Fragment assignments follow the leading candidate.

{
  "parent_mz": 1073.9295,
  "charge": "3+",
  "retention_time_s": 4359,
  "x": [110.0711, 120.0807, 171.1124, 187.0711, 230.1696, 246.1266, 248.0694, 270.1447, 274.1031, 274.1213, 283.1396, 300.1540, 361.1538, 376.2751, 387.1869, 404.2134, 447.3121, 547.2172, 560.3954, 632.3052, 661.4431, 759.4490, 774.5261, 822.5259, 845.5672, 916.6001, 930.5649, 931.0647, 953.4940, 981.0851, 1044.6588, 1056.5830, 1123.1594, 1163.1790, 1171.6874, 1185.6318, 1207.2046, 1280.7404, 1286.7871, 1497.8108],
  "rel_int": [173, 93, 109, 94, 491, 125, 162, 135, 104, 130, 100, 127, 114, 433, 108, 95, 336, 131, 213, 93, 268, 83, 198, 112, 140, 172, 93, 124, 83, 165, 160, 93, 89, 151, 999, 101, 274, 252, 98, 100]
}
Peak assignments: {"y1": 376.2751, "y2": 447.3121, "y3": 560.3954, "y4": 661.4431, "y5": 774.5261, "y6": 845.5672, "y7": 916.6001, "y8": 1044.6588, "y10": 1286.7871, "y11(2+)": 822.5259, "y13(2+)": 930.5649, "y14(2+)": 981.0851, "y17(2+)": 1123.1594, "y18(2+)": 1171.6874, "y19(2+)": 1207.2046, "y20(2+)": 1280.7404, "b2": 171.1124, "b3": 300.1540, "b4": 387.1869, "b5": 547.2172, "y18-NH3(2+)": 1163.1790, "internal GE": 187.0711, "internal C[+57.0215]I-CO": 246.1266, "internal SC[+57.0215]": 248.0694, "internal GES": 274.1031, "internal C[+57.0215]I": 274.1213, "internal PAN": 283.1396, "internal SC[+57.0215]I": 361.1538, "immonium F": 120.0807, "intact tag": 230.1696, "y13(2+)+i": 931.0647}
Best candidate: LGESC[+57.0215]IFAPANVTSEK[+229.1629]EIQAALTLAK[+229.1629] - very high
Calculated mass: 3218.7626 Da | Precursor mass error: +1.2 ppm | Cleavages seen: 20 of 25 | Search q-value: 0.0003 | Source protein: 3-hydroxyacyl-CoA dehydrogenase type-2 (Hsd17b10, O08756) | Location: 54-79 | Taxon: Mus musculus | Order not shown by the fragments: L1-G2, A10-V12, S14-E15, E17-I18

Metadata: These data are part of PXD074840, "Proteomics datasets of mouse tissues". Sample from Mus musculus. Experimental condition: strain: C57BL/6N; sex: male and female mixed in TMT set. The enzyme used for digestion was trypsin. Spectra from Orbitrap Exploris 240, fragmentation method HCD.